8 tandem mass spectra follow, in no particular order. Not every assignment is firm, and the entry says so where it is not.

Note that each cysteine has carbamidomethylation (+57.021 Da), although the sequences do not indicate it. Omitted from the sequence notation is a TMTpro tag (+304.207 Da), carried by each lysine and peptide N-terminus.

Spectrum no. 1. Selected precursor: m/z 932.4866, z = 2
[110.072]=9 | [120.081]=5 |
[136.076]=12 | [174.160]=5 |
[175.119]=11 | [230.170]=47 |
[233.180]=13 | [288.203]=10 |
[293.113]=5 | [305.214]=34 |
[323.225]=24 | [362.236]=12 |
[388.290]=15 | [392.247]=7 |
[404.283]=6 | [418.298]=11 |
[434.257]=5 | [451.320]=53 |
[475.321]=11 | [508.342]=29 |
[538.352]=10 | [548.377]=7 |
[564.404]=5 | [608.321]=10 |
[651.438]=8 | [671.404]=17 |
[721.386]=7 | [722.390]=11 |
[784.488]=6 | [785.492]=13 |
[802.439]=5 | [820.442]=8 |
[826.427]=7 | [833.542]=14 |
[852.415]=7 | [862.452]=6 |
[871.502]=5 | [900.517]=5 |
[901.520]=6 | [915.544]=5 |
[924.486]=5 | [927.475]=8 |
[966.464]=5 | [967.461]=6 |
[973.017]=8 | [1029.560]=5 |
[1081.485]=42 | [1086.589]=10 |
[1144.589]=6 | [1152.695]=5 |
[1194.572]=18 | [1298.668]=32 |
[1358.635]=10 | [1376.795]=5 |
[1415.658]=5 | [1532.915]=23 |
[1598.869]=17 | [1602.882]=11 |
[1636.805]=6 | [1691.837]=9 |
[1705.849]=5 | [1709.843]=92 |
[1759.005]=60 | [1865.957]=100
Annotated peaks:
- 451.320: y1 +K
- 508.342: y2 +G
- 671.404: y3 +Y
- 784.488: y4 +L
- 362.236: b1 +G
- 475.321: b2 +L
- 721.386: b4 +MD
- 136.076: Y immonium
- 305.214: cleaved tag
Peptide matches:
#1 GLMDEDDLYGK, probability 0.99

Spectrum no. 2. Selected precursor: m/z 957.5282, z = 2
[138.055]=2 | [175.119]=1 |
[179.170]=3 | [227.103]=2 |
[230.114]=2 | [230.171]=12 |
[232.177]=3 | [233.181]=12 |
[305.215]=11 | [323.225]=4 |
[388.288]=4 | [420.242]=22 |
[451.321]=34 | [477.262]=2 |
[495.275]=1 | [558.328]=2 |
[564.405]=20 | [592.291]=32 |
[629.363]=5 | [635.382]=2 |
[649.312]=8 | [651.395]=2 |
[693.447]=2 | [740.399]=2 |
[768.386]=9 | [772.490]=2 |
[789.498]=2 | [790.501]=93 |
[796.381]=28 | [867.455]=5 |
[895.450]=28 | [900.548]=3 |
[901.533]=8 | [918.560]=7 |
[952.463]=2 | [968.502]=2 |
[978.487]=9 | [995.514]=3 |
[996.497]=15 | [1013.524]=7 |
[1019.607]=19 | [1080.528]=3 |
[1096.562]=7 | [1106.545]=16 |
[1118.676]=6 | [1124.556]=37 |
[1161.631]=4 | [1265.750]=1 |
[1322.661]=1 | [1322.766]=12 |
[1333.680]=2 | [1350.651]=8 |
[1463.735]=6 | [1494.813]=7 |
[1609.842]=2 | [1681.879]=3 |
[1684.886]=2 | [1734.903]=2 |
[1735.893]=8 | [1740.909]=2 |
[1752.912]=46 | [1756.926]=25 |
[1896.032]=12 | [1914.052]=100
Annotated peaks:
- 451.321: y1 +K
- 564.405: y2 +L
- 693.447: y3 +E
- 790.501: y4 +P
- 918.560: y5 +Q
- 1019.607: y6 +T
- 1118.676: y7 +V
- 1265.750: y8 +F
- 1322.766: y9 +G
- 1494.813: y11 +GD
- 420.242: b1 +D
- 477.262: b2 +G
- 592.291: b3 +D
- 649.312: b4 +G
- 796.381: b5 +F
- 895.450: b6 +V
- 996.497: b7 +T
- 1124.556: b8 +Q
- 1350.651: b10 +PE
- 1463.735: b11 +L
- 772.490: y4-H2O
- 900.548: y5-H2O
- 901.533: y5-NH3
- 978.487: b7-H2O
- 1106.545: b8-H2O
- 768.386: a5
- 867.455: a6
- 968.502: a7
- 1096.562: a8
- 1322.661: a10
- 1914.052: parent
- 227.103: internal PE
- 230.114: internal TQ
- 305.215: cleaved tag
Peptide matches:
#1 DGDGFVTQPELK, probability 0.99

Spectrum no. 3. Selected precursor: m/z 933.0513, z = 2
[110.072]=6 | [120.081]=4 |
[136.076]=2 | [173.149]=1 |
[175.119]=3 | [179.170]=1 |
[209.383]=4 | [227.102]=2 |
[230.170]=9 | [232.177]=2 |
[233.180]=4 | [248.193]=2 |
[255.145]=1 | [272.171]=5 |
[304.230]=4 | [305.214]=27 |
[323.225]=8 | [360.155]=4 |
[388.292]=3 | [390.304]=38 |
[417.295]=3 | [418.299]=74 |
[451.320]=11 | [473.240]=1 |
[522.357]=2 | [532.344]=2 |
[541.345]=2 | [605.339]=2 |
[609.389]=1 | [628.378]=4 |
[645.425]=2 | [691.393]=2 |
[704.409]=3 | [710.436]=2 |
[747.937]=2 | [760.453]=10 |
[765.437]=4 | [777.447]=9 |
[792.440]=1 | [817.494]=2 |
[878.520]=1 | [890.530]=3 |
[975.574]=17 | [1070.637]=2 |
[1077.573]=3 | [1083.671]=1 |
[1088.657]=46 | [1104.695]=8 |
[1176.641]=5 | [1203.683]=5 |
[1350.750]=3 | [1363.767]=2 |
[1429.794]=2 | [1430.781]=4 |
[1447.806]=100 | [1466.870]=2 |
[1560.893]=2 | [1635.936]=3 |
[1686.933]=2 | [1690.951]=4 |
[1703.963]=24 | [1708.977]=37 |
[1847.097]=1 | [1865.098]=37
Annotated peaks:
- 175.119: y1 +R
- 272.171: y2 +P
- 541.345: y5 +GLV
- 628.378: y6 +S
- 765.437: y7 +H
- 878.520: y8 +L
- 975.574: y9 +P
- 1088.657: y10 +L
- 1203.683: y11 +D
- 1350.750: y12 +F
- 1447.806: y13 +P
- 418.299: b1 +I
- 777.447: b4 +PFD
- 890.530: b5 +L
- 691.393: b10++
- 747.937: b11++ +L
- 255.145: y2-NH3
- 1070.637: y10-H2O
- 1429.794: y13-H2O
- 1430.781: y13-NH3
- 1363.767: b10-H2O
- 390.304: a1
- 1865.098: parent
- 360.155: internal PFD
- 473.240: internal PFDL
- 605.339: internal PLHSGL
- 110.072: H immonium
- 120.081: F immonium
- 305.214: cleaved tag
Peptide matches:
#1 IPFDLPLHSGLVPR, probability 0.99

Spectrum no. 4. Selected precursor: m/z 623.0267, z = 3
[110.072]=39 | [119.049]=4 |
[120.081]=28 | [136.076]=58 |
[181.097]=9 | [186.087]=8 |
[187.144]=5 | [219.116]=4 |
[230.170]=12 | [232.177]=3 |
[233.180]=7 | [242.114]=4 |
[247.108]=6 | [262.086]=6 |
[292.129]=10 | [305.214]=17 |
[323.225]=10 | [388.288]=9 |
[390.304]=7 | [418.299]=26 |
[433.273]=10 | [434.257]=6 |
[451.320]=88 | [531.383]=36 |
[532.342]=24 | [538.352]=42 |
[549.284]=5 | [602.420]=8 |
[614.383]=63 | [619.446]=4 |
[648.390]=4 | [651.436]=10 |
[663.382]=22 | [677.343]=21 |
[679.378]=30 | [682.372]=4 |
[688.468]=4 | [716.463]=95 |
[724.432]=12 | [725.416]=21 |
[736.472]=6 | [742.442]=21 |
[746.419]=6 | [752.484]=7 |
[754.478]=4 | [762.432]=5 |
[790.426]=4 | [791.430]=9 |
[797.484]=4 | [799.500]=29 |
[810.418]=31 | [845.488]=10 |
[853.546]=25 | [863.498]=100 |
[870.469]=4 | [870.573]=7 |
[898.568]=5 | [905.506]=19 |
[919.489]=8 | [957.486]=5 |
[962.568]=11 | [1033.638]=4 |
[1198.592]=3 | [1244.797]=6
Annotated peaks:
- 451.320: y1 +K
- 614.383: y2 +Y
- 742.442: y3 +Q
- 905.506: y4 +Y
- 418.299: b1 +L
- 531.383: b2 +L
- 602.420: b3 +A
- 716.463: b4 +N
- 863.498: b5 +M[Oxidation]
- 962.568: b6 +V
- 724.432: y3-H2O
- 725.416: y3-NH3
- 799.500: b5-CH4SO
- 845.488: b5-H2O
- 898.568: b6-CH4SO
- 390.304: a1
- 688.468: a4
- 186.087: internal AN
- 262.086: internal NM[Oxidation]
- 292.129: internal YQ
- 136.076: Y immonium
- 305.214: cleaved tag
Peptide matches:
#1 LLANM[Oxidation]VYQYK, probability 0.99

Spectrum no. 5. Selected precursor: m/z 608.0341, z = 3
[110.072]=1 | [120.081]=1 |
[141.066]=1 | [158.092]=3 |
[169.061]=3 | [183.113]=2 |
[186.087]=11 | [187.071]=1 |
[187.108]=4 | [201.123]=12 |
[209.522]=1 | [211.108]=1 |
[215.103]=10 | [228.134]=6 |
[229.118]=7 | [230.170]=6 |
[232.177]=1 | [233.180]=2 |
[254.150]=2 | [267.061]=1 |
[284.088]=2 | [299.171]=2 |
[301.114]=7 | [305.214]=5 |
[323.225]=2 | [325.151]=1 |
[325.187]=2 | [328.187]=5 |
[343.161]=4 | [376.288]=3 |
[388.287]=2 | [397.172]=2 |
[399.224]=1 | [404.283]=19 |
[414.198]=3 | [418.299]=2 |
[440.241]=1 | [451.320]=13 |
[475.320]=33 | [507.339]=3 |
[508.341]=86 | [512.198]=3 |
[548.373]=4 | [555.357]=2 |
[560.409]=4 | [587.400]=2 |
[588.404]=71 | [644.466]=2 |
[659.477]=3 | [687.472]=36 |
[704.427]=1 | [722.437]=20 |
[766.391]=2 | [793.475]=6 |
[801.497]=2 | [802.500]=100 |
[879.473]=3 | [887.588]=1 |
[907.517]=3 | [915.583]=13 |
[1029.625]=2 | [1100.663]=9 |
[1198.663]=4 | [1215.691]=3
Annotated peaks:
- 451.320: y1 +K
- 508.341: y2 +G
- 722.437: y4 +DV
- 793.475: y5 +A
- 907.517: y6 +N
- 404.283: b1 +V
- 475.320: b2 +A
- 588.404: b3 +L
- 687.472: b4 +V
- 802.500: b5 +D
- 915.583: b6 +L
- 1029.625: b7 +N
- 1100.663: b8 +A
- 1215.691: b9 +D
- 704.427: y4-H2O
- 1198.663: b9-NH3
- 376.288: a1
- 560.409: a3
- 659.477: a4
- 887.588: a6
- 158.092: internal NA-CO
- 186.087: internal NA
- 187.071: internal AD
- 187.108: internal VD-CO
- 201.123: internal DL-CO
- 215.103: internal VD
- 228.134: internal LN
- 229.118: internal DL
- 299.171: internal LNA
- 301.114: internal NAD
- 328.187: internal LVD
- 343.161: internal DLN
- 399.224: internal ALVD
- 414.198: internal DLNA
- 305.214: cleaved tag
Peptide matches:
#1 VALVDLNADVGK, probability 0.99

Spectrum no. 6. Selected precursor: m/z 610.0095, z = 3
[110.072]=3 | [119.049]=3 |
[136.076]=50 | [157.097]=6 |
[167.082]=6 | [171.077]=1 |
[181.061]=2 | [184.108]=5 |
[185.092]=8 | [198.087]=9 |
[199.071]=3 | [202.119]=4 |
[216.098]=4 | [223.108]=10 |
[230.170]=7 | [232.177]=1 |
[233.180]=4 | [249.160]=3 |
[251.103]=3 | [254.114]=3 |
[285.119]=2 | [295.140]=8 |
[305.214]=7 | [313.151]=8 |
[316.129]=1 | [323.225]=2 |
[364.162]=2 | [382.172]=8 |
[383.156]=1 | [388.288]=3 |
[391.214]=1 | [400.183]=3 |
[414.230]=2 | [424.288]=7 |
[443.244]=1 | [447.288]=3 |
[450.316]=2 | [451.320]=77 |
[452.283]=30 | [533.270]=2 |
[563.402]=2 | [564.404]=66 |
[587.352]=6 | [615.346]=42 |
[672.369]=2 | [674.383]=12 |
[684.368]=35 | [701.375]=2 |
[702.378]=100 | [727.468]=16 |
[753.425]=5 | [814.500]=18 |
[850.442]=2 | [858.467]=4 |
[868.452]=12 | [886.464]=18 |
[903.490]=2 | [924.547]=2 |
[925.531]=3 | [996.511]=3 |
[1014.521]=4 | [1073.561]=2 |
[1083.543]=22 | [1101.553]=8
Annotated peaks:
- 451.320: y1 +K
- 564.404: y2 +L
- 727.468: y3 +Y
- 814.500: y4 +S
- 452.283: b1 +F
- 615.346: b2 +Y
- 702.378: b3 +S
- 886.464: b5 +PS
- 1014.521: b6 +Q
- 1101.553: b7 +S
- 924.547: y5-H2O
- 925.531: y5-NH3
- 684.368: b3-H2O
- 868.452: b5-H2O
- 996.511: b6-H2O
- 1083.543: b7-H2O
- 424.288: a1
- 587.352: a2
- 674.383: a3
- 858.467: a5
- 1073.561: a7
- 157.097: internal SP-CO
- 167.082: internal SP-H2O
- 185.092: internal SP
- 198.087: internal SQ-H2O
- 216.098: internal SQ
- 223.108: internal YS-CO
- 251.103: internal YS
- 295.140: internal PSQ-H2O
- 313.151: internal PSQ
- 400.183: internal SPSQ
- 136.076: Y immonium
- 305.214: cleaved tag
Peptide matches:
#1 FYSPSQSYLK, probability 0.70
#2 FYSPSQSYIK, probability 0.30
The sequence fits with Ile and with Leu.

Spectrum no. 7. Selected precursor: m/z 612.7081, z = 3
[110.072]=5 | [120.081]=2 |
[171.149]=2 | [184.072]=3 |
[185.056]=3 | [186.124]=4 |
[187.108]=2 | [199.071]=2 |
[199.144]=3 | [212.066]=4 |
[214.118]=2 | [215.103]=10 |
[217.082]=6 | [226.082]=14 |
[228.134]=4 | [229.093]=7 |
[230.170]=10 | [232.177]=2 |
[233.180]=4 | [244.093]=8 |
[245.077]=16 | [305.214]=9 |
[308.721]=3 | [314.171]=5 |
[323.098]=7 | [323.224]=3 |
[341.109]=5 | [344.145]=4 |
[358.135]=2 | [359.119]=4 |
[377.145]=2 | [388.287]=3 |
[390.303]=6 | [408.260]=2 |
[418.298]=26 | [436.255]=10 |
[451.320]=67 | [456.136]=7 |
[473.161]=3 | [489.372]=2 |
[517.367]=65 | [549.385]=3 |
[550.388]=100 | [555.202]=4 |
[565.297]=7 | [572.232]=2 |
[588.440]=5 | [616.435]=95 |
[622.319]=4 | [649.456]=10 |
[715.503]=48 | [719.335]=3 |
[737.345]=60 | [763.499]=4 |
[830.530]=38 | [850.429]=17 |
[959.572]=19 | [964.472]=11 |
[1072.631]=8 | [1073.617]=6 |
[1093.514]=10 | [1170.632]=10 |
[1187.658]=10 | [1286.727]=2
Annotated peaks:
- 451.320: y1 +K
- 550.388: y2 +V
- 649.456: y3 +V
- 763.499: y4 +N
- 418.298: b1 +L
- 517.367: b2 +V
- 616.435: b3 +V
- 715.503: b4 +V
- 830.530: b5 +D
- 959.572: b6 +E
- 1073.617: b7 +N
- 1187.658: b8 +N
- 1286.727: b9 +V
- 1170.632: b8-NH3
- 390.303: a1
- 489.372: a2
- 588.440: a3
- 171.149: internal VV-CO
- 186.124: internal NV-CO
- 187.108: internal VD-CO
- 199.144: internal VV
- 214.118: internal NV
- 215.103: internal VD
- 217.082: internal DE-CO
- 226.082: internal EN-H2O
- 229.093: internal NN
- 244.093: internal EN
- 245.077: internal DE
- 314.171: internal VVD
- 341.109: internal DEN-H2O
- 344.145: internal VDE
- 358.135: internal ENN
- 359.119: internal DEN
- 473.161: internal DENN
- 305.214: cleaved tag
Peptide matches:
#1 LVVVDENNVVK, probability 0.99

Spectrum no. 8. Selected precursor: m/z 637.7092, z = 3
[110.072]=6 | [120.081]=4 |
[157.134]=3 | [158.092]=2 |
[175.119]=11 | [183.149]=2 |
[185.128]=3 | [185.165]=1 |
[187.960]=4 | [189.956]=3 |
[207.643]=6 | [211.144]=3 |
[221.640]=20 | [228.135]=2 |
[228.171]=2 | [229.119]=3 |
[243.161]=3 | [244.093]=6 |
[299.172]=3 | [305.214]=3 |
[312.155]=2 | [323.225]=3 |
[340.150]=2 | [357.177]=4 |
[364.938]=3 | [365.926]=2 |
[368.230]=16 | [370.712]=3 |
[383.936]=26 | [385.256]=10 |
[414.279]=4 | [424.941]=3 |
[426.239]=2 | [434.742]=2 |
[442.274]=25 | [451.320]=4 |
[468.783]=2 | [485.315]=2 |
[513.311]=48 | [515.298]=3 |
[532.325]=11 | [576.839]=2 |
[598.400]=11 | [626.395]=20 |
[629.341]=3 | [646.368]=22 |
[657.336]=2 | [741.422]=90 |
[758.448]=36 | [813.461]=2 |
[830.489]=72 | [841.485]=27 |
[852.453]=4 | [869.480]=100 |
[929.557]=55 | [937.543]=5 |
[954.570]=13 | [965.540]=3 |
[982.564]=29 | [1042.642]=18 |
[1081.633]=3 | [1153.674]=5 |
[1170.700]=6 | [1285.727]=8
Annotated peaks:
- 175.119: y1 +R
- 385.256: y3 +PL
- 532.325: y4 +F
- 646.368: y5 +N
- 830.489: y7 +AL
- 929.557: y8 +V
- 1042.642: y9 +L
- 1170.700: y10 +Q
- 1285.727: y11 +D
- 442.274: b1 +H
- 221.640: b1++
- 513.311: b2 +A
- 626.395: b3 +L
- 741.422: b4 +D
- 869.480: b5 +Q
- 982.564: b6 +L
- 1081.633: b7 +V
- 576.839: b8++ +A
- 158.092: y1-NH3
- 368.230: y3-NH3
- 515.298: y4-NH3
- 629.341: y5-NH3
- 813.461: y7-NH3
- 1153.674: y10-NH3
- 852.453: b5-NH3
- 426.239: b5-H2O++
- 965.540: b6-NH3
- 414.279: a1
- 485.315: a2
- 598.400: a3
- 841.485: a5
- 954.570: a6
- 157.134: internal AL-CO
- 183.149: internal PL-CO
- 185.128: internal AL
- 211.144: internal PL
- 228.135: internal LN
- 229.119: internal LD
- 244.093: internal DQ
- 299.172: internal ALN
- 357.177: internal LDQ
- 110.072: H immonium
- 120.081: F immonium
- 305.214: cleaved tag
Peptide matches:
#1 HALDQLVALNFPLR, probability 0.99

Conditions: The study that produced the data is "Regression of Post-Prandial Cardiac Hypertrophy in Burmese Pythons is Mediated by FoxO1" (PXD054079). Source organism: Python bivittatus. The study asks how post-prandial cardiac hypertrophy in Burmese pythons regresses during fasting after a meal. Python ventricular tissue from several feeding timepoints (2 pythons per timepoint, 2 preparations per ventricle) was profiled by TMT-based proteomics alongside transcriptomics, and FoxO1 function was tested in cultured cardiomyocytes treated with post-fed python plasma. Cleavage enzyme: trypsin. For these measurements the instrument was Q Exactive HF-X. Processing: isotope clusters collapsed and converted to charge 1; other peaks left as measured.